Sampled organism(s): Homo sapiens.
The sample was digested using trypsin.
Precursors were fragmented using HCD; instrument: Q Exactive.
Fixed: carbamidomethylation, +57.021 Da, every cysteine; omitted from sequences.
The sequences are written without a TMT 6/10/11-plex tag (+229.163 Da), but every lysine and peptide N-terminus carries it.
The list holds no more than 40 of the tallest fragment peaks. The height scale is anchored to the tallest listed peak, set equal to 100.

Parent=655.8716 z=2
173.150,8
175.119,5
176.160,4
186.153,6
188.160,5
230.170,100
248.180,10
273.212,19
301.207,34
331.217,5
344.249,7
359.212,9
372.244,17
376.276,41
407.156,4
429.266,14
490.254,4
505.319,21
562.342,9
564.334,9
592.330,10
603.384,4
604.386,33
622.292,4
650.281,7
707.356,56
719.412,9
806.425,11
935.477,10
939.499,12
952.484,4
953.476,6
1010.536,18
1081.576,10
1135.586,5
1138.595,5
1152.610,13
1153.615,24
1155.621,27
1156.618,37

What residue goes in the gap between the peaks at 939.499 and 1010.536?
They sit 71.037 apart, and that matches alanine (A) (residue mass 71.037).

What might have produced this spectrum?
AAGYDVEK - very high

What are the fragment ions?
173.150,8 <n/a>
175.119,5 <n/a>
176.160,4 <n/a>
186.153,6 <n/a>
188.160,5 <n/a>
230.170,100 <intact tag>
248.180,10 <n/a>
273.212,19 <a1>
301.207,34 <b1>
331.217,5 <n/a>
344.249,7 <a2>
359.212,9 <n/a>
372.244,17 <b2>
376.276,41 <y1>
407.156,4 <int AGYD>
429.266,14 <b3>
490.254,4 <n/a>
505.319,21 <y2>
562.342,9 <n/a>
564.334,9 <a4>
592.330,10 <b4>
603.384,4 <n/a>
604.386,33 <y3>
622.292,4 <n/a>
650.281,7 <n/a>
707.356,56 <b5>
719.412,9 <y4>
806.425,11 <b6>
935.477,10 <n/a>
939.499,12 <y6>
952.484,4 <n/a>
953.476,6 <n/a>
1010.536,18 <y7>
1081.576,10 <n/a>
1135.586,5 <n/a>
1138.595,5 <n/a>
1152.610,13 <n/a>
1153.615,24 <n/a>
1155.621,27 <n/a>
1156.618,37 <n/a>

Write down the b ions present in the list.
b1, b2, b3, b4, b5 and b6.

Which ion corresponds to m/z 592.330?
m/z 592.330 is b4: the first 4 residues (AAGY), charge 1+.

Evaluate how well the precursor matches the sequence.
Theory gives m/z 655.8715; the error is then +0.2 ppm.